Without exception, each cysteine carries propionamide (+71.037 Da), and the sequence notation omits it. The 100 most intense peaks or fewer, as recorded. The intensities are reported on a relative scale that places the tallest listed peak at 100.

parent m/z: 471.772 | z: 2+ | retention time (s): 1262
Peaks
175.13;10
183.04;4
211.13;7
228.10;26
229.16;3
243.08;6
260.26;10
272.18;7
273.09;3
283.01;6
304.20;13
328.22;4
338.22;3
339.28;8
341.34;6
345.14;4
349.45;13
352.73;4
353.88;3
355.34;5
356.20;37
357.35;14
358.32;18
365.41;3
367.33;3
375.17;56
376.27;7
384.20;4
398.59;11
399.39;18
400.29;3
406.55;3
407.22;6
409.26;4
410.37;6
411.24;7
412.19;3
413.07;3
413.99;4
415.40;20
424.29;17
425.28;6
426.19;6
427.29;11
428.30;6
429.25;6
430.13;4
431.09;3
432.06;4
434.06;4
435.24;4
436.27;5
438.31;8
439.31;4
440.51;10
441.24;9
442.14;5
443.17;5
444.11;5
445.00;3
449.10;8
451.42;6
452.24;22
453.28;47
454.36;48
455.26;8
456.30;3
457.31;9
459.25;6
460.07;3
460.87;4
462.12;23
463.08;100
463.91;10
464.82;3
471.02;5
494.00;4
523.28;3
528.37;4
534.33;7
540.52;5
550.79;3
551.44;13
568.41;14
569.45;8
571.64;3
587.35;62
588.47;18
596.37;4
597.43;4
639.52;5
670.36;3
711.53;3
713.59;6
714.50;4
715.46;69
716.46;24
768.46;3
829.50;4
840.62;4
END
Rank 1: LNQIVAER
Certainty: secure, 99%
Not ruled out: none in contention
Modified residues: none
Elemental formula: C40H71N13O13
Order not shown by the fragments: I4-V5
Assigned peaks:
ion	m/z
y1	175.13
b2-NH3	211.13
b2	228.10
y2	304.20
a3	328.22
b3-H2O	338.22
b3-NH3	339.28
b3	356.20
y3	375.17
y3 isotope	376.27
y7++	415.40
a4	441.24
b4-NH3	452.24
p-H2O++	463.08
b5	568.41
y5	587.35
y5 isotope	588.47
y6	715.46
y6 isotope	716.46
b7	768.46
y7	829.50

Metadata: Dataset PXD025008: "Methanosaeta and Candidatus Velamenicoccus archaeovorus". Sample details: run type: fraction series; organism: Methanosaeta and Candidatus Velamenicoccus archaeovorus (enrichment culture); material: cells; medium: methanogenic medium with limonene as carbon source; fraction: gel slice 01. The protease used was trypsin. Which instrument and fragmentation? LTQ Orbitrap Velos and CID. MS2 resolution: low (0.5 m/z tolerance).